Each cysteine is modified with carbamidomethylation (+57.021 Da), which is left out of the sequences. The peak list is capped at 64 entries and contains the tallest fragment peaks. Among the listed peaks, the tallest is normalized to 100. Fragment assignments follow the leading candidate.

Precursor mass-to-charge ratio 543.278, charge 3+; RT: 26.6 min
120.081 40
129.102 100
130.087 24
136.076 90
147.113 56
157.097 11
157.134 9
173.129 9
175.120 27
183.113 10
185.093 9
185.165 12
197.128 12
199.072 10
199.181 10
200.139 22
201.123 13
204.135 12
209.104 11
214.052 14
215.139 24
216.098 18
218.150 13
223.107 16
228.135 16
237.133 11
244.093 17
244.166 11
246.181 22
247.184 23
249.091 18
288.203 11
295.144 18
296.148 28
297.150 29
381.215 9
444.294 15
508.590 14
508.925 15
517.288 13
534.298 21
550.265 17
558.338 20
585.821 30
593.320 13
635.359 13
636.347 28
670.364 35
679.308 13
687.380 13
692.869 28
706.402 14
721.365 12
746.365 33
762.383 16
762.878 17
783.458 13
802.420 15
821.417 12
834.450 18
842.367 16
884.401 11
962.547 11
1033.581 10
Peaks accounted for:
175.120,y1 +R
288.203,y2 +L
444.294,y4 +GV
558.338,y5 +N
687.380,y6 +E
834.450,y7 +F
962.547,y8 +K
1033.581,y9 +A
517.288,y9++
585.821,y10++ +H
635.359,y11++ +V
692.869,y12++ +D
244.093,b2 +NE
216.098,a2
120.081,Imm-F
Best hit: NEDVHAKFENGVLR, probability 0.99
Modified residues: none | Share of listed intensity explained: 22% | Order not shown by the fragments: N1-E2, G11-V12

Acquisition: Digest: trypsin.